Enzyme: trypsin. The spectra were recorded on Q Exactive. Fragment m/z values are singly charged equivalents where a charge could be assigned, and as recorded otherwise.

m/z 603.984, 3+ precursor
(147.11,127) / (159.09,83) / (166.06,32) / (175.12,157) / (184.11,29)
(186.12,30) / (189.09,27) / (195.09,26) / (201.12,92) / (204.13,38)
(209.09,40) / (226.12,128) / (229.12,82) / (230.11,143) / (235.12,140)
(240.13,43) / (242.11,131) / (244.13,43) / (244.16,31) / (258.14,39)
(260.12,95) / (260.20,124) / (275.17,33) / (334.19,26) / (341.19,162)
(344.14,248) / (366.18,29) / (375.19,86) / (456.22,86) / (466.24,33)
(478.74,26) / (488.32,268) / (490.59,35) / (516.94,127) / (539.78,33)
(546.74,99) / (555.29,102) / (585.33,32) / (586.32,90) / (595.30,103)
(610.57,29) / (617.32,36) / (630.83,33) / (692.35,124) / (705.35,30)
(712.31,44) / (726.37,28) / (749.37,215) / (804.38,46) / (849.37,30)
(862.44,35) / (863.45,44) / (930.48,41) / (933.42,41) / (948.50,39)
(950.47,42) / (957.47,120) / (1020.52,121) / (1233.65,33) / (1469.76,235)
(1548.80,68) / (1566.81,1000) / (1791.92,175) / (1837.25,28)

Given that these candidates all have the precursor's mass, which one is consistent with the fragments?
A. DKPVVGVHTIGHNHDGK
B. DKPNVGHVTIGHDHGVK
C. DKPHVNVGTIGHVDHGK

The answer is C, DKPHVNVGTIGHVDHGK. Tally of matched b and y ions: 6 for A, 10 for B and 16 for C.

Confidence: 99%
Assignments: 147.11 (y1), 204.13 (y2), 341.19 (y3), 456.22 (y4), 555.29 (y5), 692.35 (y6), 749.37 (y7), 375.19 (y7 2+), 862.44 (y8), 1020.52 (y10), 1233.65 (y12), 617.32 (y12 2+), 490.59 (y14 3+), 1566.81 (y15), 244.13 (b2), 948.50 (b9), 1469.76 (b14), 186.12 (y2-H2O), 366.18 (y7-H2O 2+), 1548.80 (y15-H2O), 226.12 (b2-H2O), 930.48 (b9-H2O), 466.24 (b9-NH3 2+), 726.37 (b14-H2O 2+), 195.09 (internal GH), 235.12 (internal PH), 240.13 (internal VGT-H2O), 258.14 (internal VGT), 334.19 (internal PHV)